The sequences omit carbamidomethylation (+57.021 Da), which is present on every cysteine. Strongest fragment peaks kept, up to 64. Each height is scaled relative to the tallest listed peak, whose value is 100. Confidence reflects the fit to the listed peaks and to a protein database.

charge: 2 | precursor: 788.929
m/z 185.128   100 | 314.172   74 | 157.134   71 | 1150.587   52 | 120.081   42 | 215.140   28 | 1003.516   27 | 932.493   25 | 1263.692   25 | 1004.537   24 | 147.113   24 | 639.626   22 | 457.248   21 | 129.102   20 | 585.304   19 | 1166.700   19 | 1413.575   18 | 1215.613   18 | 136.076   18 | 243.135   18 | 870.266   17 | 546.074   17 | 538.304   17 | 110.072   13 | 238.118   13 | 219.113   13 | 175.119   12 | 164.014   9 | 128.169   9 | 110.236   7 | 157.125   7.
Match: ALEIFAYALQYFK - confident
Modifications: none | Elemental formula: C79H113N15O19 | Calculated monoisotopic mass: 1575.8337 Da | Intensity explained: 72% | From protein: Heat shock 70 kDa protein 12A (Hspa12a, Q8K0U4) | Location: 165-177 | Organism: Mus musculus | Measured neutral mass: 1575.843 Da | Order not shown by the fragments: A1-L2, Y7-L9, Y11-F12
Fragment ions:
* 147.11 = y1
* 457.25 = y3
* 585.30 = y4
* 932.49 = y7
* 1003.52 = y8
* 1150.59 = y9
* 1263.69 = y10
* 185.13 = b2
* 314.17 = b3
* 129.10 = y1-H2O
* 157.13 = a2
* 215.14 = internal LE-CO
* 219.11 = internal FA
* 243.14 = internal LE
* 120.08 = F immonium
* 136.08 = Y immonium

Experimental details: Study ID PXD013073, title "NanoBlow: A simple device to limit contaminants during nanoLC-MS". The specimen is from Mus musculus. Experimental condition: material: brain tryptic digest; dose: 100 ng peptide injected. The peptides come from proteins digested with trypsin. Fragmentation by HCD; spectra measured on Q Exactive.